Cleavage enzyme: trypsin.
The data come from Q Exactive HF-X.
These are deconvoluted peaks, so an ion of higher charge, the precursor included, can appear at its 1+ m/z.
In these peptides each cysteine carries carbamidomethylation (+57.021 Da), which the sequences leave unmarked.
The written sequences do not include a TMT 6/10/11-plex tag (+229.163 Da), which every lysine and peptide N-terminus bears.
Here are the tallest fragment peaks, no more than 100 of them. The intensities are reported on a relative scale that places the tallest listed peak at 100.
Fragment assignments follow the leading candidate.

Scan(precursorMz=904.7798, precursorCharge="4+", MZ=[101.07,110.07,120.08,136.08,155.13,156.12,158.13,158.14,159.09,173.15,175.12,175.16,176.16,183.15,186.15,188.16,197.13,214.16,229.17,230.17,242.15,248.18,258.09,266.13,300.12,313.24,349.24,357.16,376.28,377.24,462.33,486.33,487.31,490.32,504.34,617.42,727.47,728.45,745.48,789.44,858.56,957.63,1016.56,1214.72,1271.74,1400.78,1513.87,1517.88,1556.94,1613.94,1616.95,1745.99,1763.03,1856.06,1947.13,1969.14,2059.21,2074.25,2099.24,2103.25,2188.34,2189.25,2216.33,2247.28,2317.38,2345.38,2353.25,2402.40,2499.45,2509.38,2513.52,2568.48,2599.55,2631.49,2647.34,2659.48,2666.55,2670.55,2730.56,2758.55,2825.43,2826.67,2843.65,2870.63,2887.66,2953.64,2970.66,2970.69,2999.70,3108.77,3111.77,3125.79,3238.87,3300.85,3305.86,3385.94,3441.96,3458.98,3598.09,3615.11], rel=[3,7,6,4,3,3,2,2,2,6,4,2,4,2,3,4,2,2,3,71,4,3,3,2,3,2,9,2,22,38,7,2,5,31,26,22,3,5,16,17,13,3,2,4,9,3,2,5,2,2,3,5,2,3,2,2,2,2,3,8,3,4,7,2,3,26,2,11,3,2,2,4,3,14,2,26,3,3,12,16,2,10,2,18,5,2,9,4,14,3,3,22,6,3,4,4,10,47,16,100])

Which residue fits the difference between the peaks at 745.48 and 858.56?
The gap is 113.08, which matches leucine or isoleucine (L/I), residue mass 113.08.

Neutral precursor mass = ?
In daltons, 3615.090, from (m/z − 1.00728) × 4.

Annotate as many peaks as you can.
y1 +K 376.28
y2 +Q 504.34
y3 +I 617.42
y4 +Q 745.48
y5 +L 858.56
y6 +V 957.63
y8 +PC 1214.72
y9 +G 1271.74
y10 +E 1400.78
y11 +L 1513.87
y14 +VEK 2099.24
y16 +GK 2513.52
b1 +F 377.24
b2 +L 490.32
b5 +PSD 789.44
b7 +IN 1016.56
b10 +SGK 1517.88
b11 +V 1616.95
b12 +E 1745.99
b13 +K 2103.25
b14 +L 2216.33
b15 +E 2345.38
b16 +G 2402.40
b17 +P 2499.45
b18 +C 2659.48
b19 +V 2758.55
b21 +LQ 2999.70
y2-H2O 486.33
y2-NH3 487.31
y4-H2O 727.47
y4-NH3 728.45
y22-H2O 3108.77
a1 349.24
a2 462.33
a14 2188.34
a15 2317.38
a18 2631.49
a19 2730.56
internal-LQ-CO 214.16
internal-LQ 242.15
internal-PC 258.09
internal-PSD 300.12
internal-PCV 357.16
imm Q 101.07
imm F 120.08
cleaved tag 230.17

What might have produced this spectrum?
1) FLPSDINSGKVEKLEGPCVLQIQK: 0.99